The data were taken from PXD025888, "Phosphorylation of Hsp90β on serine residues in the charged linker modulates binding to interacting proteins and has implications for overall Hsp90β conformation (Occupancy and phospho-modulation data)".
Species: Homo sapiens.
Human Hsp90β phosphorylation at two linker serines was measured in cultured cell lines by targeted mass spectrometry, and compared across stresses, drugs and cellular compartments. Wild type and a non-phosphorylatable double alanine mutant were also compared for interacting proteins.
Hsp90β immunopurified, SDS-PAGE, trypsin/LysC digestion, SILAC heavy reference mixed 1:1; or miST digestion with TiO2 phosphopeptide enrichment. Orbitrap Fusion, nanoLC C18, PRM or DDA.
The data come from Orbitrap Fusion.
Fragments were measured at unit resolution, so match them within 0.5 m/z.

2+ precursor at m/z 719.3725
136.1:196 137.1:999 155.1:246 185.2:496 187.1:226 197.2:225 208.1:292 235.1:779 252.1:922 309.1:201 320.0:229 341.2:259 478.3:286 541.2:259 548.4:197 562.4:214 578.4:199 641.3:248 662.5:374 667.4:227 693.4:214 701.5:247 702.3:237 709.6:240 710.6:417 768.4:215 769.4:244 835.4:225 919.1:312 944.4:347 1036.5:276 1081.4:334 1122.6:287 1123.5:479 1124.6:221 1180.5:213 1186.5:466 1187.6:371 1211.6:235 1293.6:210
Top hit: NHGFEVLYHSVK[Label:13C(6)15N(2)]
Estimated confidence: 0.99
Modified residues: a heavy SILAC label on K12; Chemical formula: C60[13C]6H96N16[15N]2O18; Precursor mass error: +0.9 ppm; Matched intensity: 48%; Protein match: F-BAR domain only protein 1 (FCHO1, O14526); Position in protein: 13-24; Species: Homo sapiens; Residues whose order the peaks leave open: F4-L7, S10-V11
Peak identities:
| m/z | ion |
|---|---|
| 136.1 | imm Y |
| 137.1 | y1-H2O |
| 155.1 | y1 |
| 235.1 | b2-NH3 |
| 252.1 | b2 |
| 309.1 | b3 |
| 341.2 | y3 |
| 478.3 | y4 |
| 641.3 | y5 |
| 662.5 | y11++ |
| 710.6 | prec-H2O++ |
| 769.4 | a7 |
| 835.4 | y7-H2O |
| 1186.5 | y10 |
| 1187.6 | y10 isotope |